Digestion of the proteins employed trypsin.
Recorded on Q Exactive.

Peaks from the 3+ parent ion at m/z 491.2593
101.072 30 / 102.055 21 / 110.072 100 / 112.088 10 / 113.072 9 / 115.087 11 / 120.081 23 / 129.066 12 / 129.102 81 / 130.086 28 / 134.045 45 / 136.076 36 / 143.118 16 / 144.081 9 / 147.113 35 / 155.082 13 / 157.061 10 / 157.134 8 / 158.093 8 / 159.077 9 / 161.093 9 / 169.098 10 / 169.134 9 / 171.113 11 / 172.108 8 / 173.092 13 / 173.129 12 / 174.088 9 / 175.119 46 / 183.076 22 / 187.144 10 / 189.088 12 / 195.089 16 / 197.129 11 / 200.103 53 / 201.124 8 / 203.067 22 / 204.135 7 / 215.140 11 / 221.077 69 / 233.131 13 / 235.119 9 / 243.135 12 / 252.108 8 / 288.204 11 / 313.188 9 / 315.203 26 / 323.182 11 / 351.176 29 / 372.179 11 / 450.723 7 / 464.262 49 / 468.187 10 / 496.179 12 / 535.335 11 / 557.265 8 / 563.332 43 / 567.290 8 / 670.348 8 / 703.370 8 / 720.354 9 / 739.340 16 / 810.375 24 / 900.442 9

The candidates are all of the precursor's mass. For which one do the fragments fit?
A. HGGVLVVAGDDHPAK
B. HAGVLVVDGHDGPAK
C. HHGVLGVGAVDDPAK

A - HGGVLVVAGDDHPAK. Matching the b and y ions to the spectrum gives 10 for A, 2 for B and 3 for C.

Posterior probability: 99%
Annotated peaks:
ion	m/z
immonium H	110.072
y1-H2O	129.102
y1-NH3	130.086
y1	147.113
b2	195.089
y2-NH3	201.124
b3	252.108
y3	315.203
a4	323.182
b4	351.176
b5	464.262
a6	535.335
b6	563.332
y5	567.290
y7	739.340
y8	810.375